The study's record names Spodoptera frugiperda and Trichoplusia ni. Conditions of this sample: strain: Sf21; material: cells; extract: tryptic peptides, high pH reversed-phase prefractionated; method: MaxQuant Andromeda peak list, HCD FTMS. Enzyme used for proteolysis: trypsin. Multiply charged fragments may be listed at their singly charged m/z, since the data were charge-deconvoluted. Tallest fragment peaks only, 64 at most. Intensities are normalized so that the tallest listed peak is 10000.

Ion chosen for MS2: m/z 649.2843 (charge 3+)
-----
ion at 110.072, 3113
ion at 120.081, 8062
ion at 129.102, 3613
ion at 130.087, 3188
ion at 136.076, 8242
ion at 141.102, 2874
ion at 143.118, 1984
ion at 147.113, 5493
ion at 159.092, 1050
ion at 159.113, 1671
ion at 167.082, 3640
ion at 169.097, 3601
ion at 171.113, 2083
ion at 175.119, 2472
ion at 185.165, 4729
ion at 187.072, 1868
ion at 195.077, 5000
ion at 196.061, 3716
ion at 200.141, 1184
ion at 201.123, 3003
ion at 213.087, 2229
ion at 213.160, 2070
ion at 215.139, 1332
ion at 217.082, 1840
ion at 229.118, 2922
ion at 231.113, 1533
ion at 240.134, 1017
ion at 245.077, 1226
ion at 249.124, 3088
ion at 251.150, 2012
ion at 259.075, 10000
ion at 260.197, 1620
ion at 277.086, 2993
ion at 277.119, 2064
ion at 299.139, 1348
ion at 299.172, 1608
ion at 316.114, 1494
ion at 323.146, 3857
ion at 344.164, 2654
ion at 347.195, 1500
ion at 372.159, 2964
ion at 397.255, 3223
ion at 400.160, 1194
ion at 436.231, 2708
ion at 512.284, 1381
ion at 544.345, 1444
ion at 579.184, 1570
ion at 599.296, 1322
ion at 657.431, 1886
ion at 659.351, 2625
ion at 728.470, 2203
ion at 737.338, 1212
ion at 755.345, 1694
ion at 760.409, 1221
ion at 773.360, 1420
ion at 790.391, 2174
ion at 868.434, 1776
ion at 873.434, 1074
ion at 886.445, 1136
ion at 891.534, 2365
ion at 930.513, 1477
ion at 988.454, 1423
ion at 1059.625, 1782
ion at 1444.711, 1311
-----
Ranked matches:
1. EM[Oxidation]IVEFEDM[Oxidation]MFDHLK, firm
Modifications: oxidation on M2 and oxidation on M9
Formula: C85H128N18O28S3
Calculated monoisotopic mass: 1944.8308 Da
Explained intensity: 36%
Bond coverage: 7 of 14
Identified fragments: imm. H = 110.072; imm. F = 120.081; y1-H2O+ = 129.102; y1-NH3+ = 130.087; y1+ = 147.113; b2-CH4SO+ = 213.087; b2-H2O+ = 259.075; y2+ = 260.197; b2+ = 277.086; b3-H2O+ = 372.159; y3+ = 397.255; internal FDH = 400.160; y4+ = 512.284; y5+ = 659.351; y6-NH3+ = 773.360; y6+ = 790.391; y7-CH4SO+ = 873.434; y8-CH4SO+ = 988.454